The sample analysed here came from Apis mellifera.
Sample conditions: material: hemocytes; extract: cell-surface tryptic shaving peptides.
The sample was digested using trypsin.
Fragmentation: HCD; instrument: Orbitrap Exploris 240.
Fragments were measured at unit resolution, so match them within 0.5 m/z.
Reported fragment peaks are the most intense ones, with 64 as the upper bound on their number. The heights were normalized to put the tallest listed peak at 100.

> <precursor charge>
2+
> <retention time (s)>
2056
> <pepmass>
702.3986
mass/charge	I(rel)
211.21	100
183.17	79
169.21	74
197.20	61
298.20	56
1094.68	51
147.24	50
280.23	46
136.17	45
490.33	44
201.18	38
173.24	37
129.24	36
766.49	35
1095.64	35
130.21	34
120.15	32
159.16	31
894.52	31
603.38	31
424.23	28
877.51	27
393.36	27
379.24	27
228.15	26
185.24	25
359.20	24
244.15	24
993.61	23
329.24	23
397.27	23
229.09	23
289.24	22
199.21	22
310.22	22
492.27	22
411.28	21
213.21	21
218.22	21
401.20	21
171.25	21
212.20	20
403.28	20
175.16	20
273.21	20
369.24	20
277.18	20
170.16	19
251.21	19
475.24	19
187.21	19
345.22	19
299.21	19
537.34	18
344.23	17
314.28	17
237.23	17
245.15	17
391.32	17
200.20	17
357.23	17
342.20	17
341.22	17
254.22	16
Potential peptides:
1) LPVTVQYLSNAAK 99%
PTMs: none
Molecular formula: C64H106N16O19
Theoretical neutral mass: 1402.7820 Da
Mass error: +0.4 ppm
Intensity explained: 41%
Backbone bonds with an ion: 11 of 12
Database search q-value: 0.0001
From protein: Acyl-coenzyme A oxidase (LOC552757, A0A7M7MUI6)
Location: 464-476
Species: Apis mellifera
Stretches of unproven order: L1-P2
Peak identities:
m/z 129.24: y_1-18
m/z 136.17: Y immonium
m/z 147.24: y_1
m/z 183.17: a_2
m/z 201.18: y_2-17
m/z 211.21: b_2
m/z 218.22: y_2
m/z 289.24: y_3
m/z 310.22: b_3
m/z 393.36: b_4-18
m/z 403.28: y_4
m/z 411.28: b_4
m/z 490.33: y_5
m/z 603.38: y_6
m/z 766.49: y_7
m/z 877.51: y_8-17
m/z 894.52: y_8
m/z 993.61: y_9
m/z 1094.68: y_10
m/z 1095.64: y_10 iso1